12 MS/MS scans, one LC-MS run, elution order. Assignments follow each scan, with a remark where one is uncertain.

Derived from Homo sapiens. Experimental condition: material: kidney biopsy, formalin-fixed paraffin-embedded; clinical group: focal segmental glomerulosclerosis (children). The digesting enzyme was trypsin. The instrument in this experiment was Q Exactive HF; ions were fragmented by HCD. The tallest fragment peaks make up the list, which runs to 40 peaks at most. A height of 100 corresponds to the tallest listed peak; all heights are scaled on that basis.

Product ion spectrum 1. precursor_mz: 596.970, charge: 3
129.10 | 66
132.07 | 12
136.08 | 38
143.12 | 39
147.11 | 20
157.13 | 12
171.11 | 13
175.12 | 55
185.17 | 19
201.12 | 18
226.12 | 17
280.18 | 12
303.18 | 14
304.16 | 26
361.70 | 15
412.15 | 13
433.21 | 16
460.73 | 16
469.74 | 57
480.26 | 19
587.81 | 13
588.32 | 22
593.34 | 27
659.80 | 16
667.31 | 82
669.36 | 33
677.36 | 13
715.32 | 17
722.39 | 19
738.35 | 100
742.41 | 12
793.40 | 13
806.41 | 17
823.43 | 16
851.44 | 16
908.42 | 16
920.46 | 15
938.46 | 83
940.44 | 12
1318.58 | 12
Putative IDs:
- K(+14.02)HEAIETDIAAYEER 0.85
Peaks accounted for:
| m/z | ion |
|---|---|
| 136.08 | immonium Y |
| 175.12 | y1+ |
| 280.18 | b2+ |
| 304.16 | y2+ |
| 361.70 | b6++ |
| 433.21 | y3+ |
| 460.73 | b8-H2O++ |
| 469.74 | b8++ |
| 480.26 | b4+ |
| 588.32 | b11-H2O++ |
| 593.34 | b5+ |
| 667.31 | y5+ |
| 722.39 | b6+ |
| 738.35 | y6+ |
| 806.41 | b7-NH3+ |
| 823.43 | b7+ |
| 851.44 | y7+ |
| 920.46 | b8-H2O+ |
| 938.46 | b8+ |

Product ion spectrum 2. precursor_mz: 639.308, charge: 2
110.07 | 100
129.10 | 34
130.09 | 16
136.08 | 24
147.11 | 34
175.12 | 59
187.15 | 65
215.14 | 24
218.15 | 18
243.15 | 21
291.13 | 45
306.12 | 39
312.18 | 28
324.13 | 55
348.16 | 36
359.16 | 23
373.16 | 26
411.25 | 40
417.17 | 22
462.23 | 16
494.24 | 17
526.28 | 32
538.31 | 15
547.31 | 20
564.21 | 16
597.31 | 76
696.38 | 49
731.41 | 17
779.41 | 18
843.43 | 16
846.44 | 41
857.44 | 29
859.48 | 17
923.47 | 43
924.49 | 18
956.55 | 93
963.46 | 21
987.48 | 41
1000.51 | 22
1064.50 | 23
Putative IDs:
- (+27.99)-YVGSM(+15.99)VADVHR 0.90
Peaks accounted for:
| m/z | ion |
|---|---|
| 110.07 | immonium H |
| 136.08 | immonium Y |
| 175.12 | y1+ |
| 291.13 | b2+ |
| 312.18 | y2+ |
| 348.16 | b3+ |
| 411.25 | y3+ |
| 417.17 | b4-H2O+ |
| 494.24 | y9++ |
| 526.28 | y4+ |
| 564.21 | b5-H2O+ |
| 597.31 | y5+ |
| 696.38 | y6+ |
| 843.43 | y7+ |
| 923.47 | y9-CH4SO+ |
| 987.48 | y9+ |

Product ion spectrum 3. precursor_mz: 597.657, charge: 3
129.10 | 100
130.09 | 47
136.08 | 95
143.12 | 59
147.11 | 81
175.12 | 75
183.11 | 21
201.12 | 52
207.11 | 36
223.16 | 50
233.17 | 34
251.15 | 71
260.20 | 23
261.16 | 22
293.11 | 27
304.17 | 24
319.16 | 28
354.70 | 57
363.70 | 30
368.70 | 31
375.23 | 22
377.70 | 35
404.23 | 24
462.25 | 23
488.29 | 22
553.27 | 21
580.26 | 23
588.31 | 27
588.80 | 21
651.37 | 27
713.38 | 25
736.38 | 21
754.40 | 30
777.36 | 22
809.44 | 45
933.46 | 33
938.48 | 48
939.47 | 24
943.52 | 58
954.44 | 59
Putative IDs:
- EVHK(+14.02)M(+15.99)VVESAYEVIK 0.80
- E(+14.02)VHKM(+15.99)VVESAYEVIK 0.05
Peaks accounted for (top candidate):
| m/z | ion |
|---|---|
| 129.10 | y1-H2O+ |
| 130.09 | y1-NH3+ |
| 136.08 | immonium Y |
| 147.11 | y1+ |
| 201.12 | a2+ |
| 260.20 | y2+ |
| 319.16 | b5-H2O++ |
| 368.70 | b6-H2O++ |
| 377.70 | b6++ |
| 488.29 | int. K(+14.02)M(+15.99)VV |
| 651.37 | y5+ |
| 713.38 | y12++ |
| 736.38 | b6-H2O+ |
| 754.40 | b6+ |
| 809.44 | y7+ |
| 938.48 | y8+ |

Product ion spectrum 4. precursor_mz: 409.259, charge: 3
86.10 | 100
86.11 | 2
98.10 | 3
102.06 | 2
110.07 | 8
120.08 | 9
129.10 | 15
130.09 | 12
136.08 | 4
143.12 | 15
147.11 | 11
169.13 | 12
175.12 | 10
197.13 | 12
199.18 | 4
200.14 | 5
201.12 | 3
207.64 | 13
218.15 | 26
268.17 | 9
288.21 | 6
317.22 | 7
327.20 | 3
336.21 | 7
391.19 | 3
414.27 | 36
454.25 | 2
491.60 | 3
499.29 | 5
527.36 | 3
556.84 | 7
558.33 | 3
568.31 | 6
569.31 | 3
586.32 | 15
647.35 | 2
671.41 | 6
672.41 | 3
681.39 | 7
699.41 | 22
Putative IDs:
- INK(+14.02)ESLLPVAK 0.65
- INKE(+14.02)SLLPVAK 0.25
Peaks accounted for (top candidate):
| m/z | ion |
|---|---|
| 86.10 | immonium L/I |
| 102.06 | immonium E |
| 129.10 | y1-H2O+ |
| 130.09 | y1-NH3+ |
| 147.11 | y1+ |
| 169.13 | int. PV-CO |
| 197.13 | int. PV |
| 200.14 | a2+ |
| 201.12 | y2-NH3+ |
| 207.64 | y4++ |
| 218.15 | y2+ |
| 268.17 | int. PVA |
| 317.22 | y3+ |
| 414.27 | y4+ |
| 499.29 | b4+ |
| 527.36 | y5+ |
| 556.84 | y10++ |
| 568.31 | b5-H2O+ |
| 586.32 | b5+ |
| 671.41 | a6+ |
| 681.39 | b6-H2O+ |
| 699.41 | b6+ |

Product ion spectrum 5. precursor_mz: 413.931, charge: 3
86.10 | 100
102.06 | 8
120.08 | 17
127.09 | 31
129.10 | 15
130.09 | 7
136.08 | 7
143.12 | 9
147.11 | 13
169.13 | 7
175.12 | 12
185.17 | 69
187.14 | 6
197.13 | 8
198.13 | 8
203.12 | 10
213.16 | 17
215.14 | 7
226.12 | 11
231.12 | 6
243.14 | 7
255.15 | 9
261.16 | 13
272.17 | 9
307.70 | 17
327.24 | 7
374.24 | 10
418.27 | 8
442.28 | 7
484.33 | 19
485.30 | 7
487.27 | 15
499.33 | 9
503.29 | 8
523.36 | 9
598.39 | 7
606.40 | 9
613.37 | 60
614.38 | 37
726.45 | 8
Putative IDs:
- GIK(+28.03)PVTLELGGK 0.85
Peaks accounted for:
| m/z | ion |
|---|---|
| 86.10 | immonium L/I |
| 102.06 | immonium E |
| 129.10 | y1-H2O+ |
| 130.09 | y1-NH3+ |
| 143.12 | a2+ |
| 147.11 | y1+ |
| 243.14 | y5-H2O++ |
| 261.16 | y3+ |
| 327.24 | b3+ |
| 374.24 | y4+ |
| 503.29 | y5+ |
| 523.36 | b5+ |
| 606.40 | b6-H2O+ |

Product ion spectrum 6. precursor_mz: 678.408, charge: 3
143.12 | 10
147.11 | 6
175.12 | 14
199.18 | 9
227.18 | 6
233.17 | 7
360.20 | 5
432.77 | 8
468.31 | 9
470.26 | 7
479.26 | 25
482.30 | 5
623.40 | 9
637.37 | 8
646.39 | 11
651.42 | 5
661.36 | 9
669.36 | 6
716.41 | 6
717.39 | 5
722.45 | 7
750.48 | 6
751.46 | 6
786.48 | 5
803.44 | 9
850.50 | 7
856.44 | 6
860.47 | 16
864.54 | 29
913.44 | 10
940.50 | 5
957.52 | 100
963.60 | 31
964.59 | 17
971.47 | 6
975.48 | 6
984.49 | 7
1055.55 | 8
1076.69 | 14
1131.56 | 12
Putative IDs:
- AGIPK(+28.03)GVVNVLPGSGSLVGQR 0.80
Peaks accounted for:
| m/z | ion |
|---|---|
| 175.12 | y1+ |
| 360.20 | y3+ |
| 432.77 | b9++ |
| 470.26 | y10-H2O++ |
| 479.26 | y10++ |
| 482.30 | b10++ |
| 651.42 | b7+ |
| 716.41 | y7+ |
| 750.48 | b8+ |
| 803.44 | y8+ |
| 860.47 | y9+ |
| 864.54 | b9+ |
| 940.50 | y10-NH3+ |
| 957.52 | y10+ |
| 963.60 | b10+ |
| 1076.69 | b11+ |

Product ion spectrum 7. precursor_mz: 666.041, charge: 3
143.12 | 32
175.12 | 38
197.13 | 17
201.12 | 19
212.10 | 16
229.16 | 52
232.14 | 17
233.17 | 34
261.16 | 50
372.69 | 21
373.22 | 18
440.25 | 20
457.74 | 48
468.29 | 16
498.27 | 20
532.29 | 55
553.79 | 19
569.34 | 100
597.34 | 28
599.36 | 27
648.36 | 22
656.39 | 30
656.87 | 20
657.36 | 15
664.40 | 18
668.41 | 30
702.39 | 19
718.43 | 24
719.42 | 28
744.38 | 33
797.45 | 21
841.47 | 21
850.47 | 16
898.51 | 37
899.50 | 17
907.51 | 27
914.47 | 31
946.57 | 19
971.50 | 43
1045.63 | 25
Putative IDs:
- (+57.02)-LQQAVM(+15.99)LGALTEVPVPTR 0.65
Peaks accounted for:
| m/z | ion |
|---|---|
| 143.12 | a1+ |
| 175.12 | y1+ |
| 373.22 | y3+ |
| 498.27 | b4+ |
| 569.34 | y5+ |
| 597.34 | b5+ |
| 668.41 | y6+ |
| 744.38 | b6+ |
| 797.45 | y7+ |
| 898.51 | y8+ |
| 914.47 | b8+ |

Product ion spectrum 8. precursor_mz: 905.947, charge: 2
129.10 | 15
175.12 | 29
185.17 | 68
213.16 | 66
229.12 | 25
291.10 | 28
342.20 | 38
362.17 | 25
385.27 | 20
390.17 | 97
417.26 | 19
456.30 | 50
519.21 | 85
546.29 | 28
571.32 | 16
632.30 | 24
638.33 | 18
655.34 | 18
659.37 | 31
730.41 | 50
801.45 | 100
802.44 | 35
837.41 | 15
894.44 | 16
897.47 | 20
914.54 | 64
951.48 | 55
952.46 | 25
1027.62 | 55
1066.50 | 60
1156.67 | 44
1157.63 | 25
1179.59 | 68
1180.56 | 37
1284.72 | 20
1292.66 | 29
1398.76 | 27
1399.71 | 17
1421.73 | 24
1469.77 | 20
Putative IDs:
- (+27.99)-DFVEILDGGHEDAPLR 0.80
Peaks accounted for:
| m/z | ion |
|---|---|
| 175.12 | y1+ |
| 229.12 | int. VE |
| 291.10 | b2+ |
| 342.20 | int. VEI |
| 362.17 | a3+ |
| 390.17 | b3+ |
| 456.30 | y4+ |
| 519.21 | b4+ |
| 571.32 | y5+ |
| 632.30 | b5+ |
| 638.33 | y12-NH3++ |
| 837.41 | y7+ |
| 894.44 | y8+ |
| 951.48 | y9+ |
| 1066.50 | y10+ |
| 1179.59 | y11+ |
| 1292.66 | y12+ |
| 1421.73 | y13+ |

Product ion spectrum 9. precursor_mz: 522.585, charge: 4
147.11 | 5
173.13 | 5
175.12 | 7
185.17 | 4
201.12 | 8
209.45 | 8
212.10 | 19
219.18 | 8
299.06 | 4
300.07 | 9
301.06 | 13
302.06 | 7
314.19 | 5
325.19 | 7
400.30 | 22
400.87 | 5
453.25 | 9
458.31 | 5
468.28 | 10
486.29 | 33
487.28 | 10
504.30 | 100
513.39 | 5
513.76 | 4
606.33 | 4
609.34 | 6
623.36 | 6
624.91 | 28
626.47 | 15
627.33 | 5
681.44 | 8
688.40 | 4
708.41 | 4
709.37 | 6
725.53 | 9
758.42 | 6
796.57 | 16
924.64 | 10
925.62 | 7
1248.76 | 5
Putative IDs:
- VTIAQGGVLPNIQAVLLPK(+28.03)K 0.85
Peaks accounted for:
| m/z | ion |
|---|---|
| 147.11 | y1+ |
| 173.13 | a2+ |
| 201.12 | b2+ |
| 325.19 | int. LPN |
| 400.30 | y3+ |
| 513.39 | y4+ |
| 609.34 | b7-H2O+ |
| 624.91 | y11++ |
| 626.47 | y5+ |
| 681.44 | y12++ |
| 708.41 | b8-H2O+ |
| 725.53 | y6+ |
| 796.57 | y7+ |
| 924.64 | y8+ |

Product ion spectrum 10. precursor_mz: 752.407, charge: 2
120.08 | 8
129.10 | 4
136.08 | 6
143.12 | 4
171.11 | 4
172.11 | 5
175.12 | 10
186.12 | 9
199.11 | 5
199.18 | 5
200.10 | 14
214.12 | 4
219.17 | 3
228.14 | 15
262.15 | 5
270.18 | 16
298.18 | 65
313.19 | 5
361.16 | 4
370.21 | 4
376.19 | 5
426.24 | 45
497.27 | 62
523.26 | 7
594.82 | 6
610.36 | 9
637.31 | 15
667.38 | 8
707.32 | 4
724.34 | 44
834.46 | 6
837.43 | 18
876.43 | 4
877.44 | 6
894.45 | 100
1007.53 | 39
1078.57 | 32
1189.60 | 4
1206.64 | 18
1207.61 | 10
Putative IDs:
- (+27.99)-GLVQALGLSNFNSR 0.90
Peaks accounted for:
| m/z | ion |
|---|---|
| 120.08 | immonium F |
| 171.11 | a2+ |
| 172.11 | int. QA-CO |
| 175.12 | y1+ |
| 199.11 | b2+ |
| 200.10 | int. QA |
| 228.14 | int. VQ |
| 262.15 | y2+ |
| 270.18 | a3+ |
| 298.18 | b3+ |
| 313.19 | int. QAL |
| 370.21 | int. QALG |
| 376.19 | y3+ |
| 426.24 | b4+ |
| 497.27 | b5+ |
| 523.26 | y4+ |
| 610.36 | b6+ |
| 637.31 | y5+ |
| 667.38 | b7+ |
| 707.32 | y6-NH3+ |
| 724.34 | y6+ |
| 837.43 | y7+ |
| 876.43 | y8-H2O+ |
| 894.45 | y8+ |
| 1007.53 | y9+ |
| 1078.57 | y10+ |
| 1189.60 | y11-NH3+ |
| 1206.64 | y11+ |

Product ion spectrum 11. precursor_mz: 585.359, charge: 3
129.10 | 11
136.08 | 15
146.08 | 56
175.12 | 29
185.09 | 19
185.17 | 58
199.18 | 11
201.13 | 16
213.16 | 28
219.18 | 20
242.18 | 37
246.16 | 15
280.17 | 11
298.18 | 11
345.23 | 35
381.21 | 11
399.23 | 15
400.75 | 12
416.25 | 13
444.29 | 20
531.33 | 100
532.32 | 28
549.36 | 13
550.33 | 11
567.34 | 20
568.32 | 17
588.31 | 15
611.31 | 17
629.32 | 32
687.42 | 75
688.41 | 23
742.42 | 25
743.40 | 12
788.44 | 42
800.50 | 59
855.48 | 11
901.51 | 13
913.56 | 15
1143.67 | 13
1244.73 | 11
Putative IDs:
- VLPSITTEILK(+27.99)SVVAR 0.90
Peaks accounted for:
| m/z | ion |
|---|---|
| 175.12 | y1+ |
| 185.09 | int. PS |
| 185.17 | a2+ |
| 201.13 | int. SI |
| 213.16 | b2+ |
| 246.16 | y2+ |
| 280.17 | int. LPS-H2O |
| 298.18 | int. LPS |
| 345.23 | y3+ |
| 399.23 | int. PSIT |
| 400.75 | y7++ |
| 444.29 | y4+ |
| 531.33 | y5+ |
| 629.32 | int. PSITTE |
| 687.42 | y6+ |
| 800.50 | y7+ |
| 1143.67 | y10+ |
| 1244.73 | y11+ |

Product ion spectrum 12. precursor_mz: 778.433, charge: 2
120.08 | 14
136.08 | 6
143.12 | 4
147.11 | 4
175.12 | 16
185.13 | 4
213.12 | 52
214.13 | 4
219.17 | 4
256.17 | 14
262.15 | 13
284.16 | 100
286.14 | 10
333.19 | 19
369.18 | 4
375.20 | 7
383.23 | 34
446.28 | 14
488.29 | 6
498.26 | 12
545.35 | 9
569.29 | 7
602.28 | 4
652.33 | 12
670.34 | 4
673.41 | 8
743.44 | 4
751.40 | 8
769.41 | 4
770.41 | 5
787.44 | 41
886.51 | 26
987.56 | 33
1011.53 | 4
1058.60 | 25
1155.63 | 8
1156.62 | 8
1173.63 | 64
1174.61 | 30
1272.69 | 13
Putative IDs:
- (+27.99)-LAAVDATVNQVLASR 0.90
Peaks accounted for:
| m/z | ion |
|---|---|
| 175.12 | y1+ |
| 185.13 | a2+ |
| 213.12 | b2+ |
| 214.13 | b2+ M+1 |
| 256.17 | a3+ |
| 262.15 | y2+ |
| 284.16 | b3+ |
| 286.14 | int. AVD |
| 333.19 | y3+ |
| 383.23 | b4+ |
| 446.28 | y4+ |
| 498.26 | b5+ |
| 545.35 | y5+ |
| 569.29 | b6+ |
| 652.33 | b7-H2O+ |
| 670.34 | b7+ |
| 673.41 | y6+ |
| 751.40 | b8-H2O+ |
| 769.41 | b8+ |
| 770.41 | y7-NH3+ |
| 787.44 | y7+ |
| 886.51 | y8+ |
| 987.56 | y9+ |
| 1058.60 | y10+ |
| 1173.63 | y11+ |
| 1272.69 | y12+ |